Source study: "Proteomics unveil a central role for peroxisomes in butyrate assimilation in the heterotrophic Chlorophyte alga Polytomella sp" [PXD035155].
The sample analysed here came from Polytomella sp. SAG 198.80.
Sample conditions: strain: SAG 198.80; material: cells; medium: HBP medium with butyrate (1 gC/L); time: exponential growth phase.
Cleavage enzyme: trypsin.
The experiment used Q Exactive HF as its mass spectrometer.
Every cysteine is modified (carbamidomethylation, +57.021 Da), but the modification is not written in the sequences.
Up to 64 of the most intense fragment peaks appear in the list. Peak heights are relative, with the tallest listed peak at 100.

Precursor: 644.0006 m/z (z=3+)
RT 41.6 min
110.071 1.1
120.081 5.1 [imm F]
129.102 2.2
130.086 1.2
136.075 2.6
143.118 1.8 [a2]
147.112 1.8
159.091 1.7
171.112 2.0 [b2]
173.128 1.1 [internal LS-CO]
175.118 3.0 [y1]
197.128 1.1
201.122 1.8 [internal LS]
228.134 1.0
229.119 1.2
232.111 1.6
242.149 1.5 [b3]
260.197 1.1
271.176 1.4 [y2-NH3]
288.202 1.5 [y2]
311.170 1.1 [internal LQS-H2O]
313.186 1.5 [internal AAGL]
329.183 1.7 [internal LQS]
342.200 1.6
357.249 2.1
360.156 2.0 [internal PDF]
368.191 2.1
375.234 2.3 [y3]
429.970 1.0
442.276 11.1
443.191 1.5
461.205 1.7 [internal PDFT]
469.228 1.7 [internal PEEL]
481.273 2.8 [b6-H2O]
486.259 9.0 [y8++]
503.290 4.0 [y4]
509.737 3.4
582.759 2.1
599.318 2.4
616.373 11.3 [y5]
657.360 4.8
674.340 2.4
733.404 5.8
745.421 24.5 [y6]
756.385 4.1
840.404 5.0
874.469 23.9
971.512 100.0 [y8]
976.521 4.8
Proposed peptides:
* VAAGLSPDFTPEELQSIR (99%)
Modifications: none
Elemental formula: C85H136N22O29
Calculated monoisotopic mass: 1928.9844 Da
Matched intensity: 66%
Source protein: Uncharacterized protein (PPAR00522_LOCUS12824, A0A7S0V0L4)
Position in protein: 197-214
Stretches of unproven order: V1-A2, G4-T10, P11-E12